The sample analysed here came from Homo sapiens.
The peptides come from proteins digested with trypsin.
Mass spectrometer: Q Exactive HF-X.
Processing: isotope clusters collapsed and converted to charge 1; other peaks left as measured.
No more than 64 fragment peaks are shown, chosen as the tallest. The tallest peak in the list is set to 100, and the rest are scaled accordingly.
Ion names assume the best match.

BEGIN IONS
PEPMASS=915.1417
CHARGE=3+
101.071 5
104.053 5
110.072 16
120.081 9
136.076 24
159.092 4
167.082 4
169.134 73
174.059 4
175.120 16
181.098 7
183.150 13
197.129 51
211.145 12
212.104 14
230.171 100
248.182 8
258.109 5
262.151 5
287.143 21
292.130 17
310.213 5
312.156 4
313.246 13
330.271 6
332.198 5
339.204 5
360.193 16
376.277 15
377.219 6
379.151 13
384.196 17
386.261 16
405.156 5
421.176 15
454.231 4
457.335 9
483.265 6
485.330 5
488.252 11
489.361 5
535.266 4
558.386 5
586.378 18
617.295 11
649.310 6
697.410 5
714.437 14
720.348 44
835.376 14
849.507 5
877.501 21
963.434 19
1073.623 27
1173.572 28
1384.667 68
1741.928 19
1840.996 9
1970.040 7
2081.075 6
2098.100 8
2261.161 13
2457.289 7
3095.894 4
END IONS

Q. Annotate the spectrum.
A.
- y1 +R, 175.120
- y2 +S, 262.151
- y4 +LC[Carbamidomethyl], 535.266
- y5 +N, 649.310
- y6 +A, 720.348
- y7 +D, 835.376
- y8 +Q, 963.434
- y10 +PL, 1173.572
- y12 +PN, 1384.667
- y13 +K[TMT6plex], 1741.928
- y14 +V, 1840.996
- y15 +E, 1970.040
- y16 +Q, 2098.100
- y17 +Y, 2261.161
- y19 +PV, 2457.289
- b1 +[Acetyl]-M, 174.059
- b2 +L, 287.143
- b3 +P, 384.196
- b4 +V, 483.265
- y3-NH3, 405.156
- y16-NH3, 2081.075
- int LPV, 310.213
- int PLQ, 339.204
- int PVY, 360.193
- int YQE, 421.176
- int PLQD, 454.231
- int PVYQ, 488.252
- int EVK[TMT6plex], 586.378
- int PVYQE, 617.295
- int QEVK[TMT6plex], 714.437
- Q immonium, 101.071
- M immonium, 104.053
- Y immonium, 136.076
- intact tag, 230.171

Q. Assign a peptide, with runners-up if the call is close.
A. [Acetyl]-MLPVYQEVK[TMT6plex]PNPLQDANLC[Carbamidomethyl]SR, probability 0.99

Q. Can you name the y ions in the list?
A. y1, y2, y4, y5, y6, y7, y8, y10, y12, y13, y14, y15, y16, y17 and y19.